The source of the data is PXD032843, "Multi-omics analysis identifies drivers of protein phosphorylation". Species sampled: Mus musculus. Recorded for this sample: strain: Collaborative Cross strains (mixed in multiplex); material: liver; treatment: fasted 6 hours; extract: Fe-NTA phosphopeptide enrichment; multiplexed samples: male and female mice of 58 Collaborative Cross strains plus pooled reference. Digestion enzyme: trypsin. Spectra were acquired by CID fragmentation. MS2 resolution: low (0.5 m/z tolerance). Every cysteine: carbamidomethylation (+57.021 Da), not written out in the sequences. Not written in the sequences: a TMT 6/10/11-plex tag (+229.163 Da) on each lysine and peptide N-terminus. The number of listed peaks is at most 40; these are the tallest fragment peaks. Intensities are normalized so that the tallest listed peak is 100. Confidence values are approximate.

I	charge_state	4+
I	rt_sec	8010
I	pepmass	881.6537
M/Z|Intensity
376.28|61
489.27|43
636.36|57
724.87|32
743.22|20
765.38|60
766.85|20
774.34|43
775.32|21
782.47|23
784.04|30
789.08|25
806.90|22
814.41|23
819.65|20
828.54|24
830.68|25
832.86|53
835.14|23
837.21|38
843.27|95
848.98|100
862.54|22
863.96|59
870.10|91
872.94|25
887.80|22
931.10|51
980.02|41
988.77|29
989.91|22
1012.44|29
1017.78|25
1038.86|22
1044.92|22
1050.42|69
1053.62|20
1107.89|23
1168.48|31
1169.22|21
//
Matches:
- NLTANDPSQDYVAS(ph)DCEEDPEVEFLK (prob. 75%)
- NLTANDPS(ph)QDYVASDCEEDPEVEFLK (prob. 10%)
Species: Mus musculus; Precursor neutral mass: 3522.586 Da
Peak labels (first sequence):
y1: 376.28
y2: 489.27
y3: 636.36
b5: 743.22
y4: 765.38
y12^2: 870.10
y14^2: 988.77
y15^2: 1038.86
b19-H3PO4^2 or y17-H2O^2: 1168.48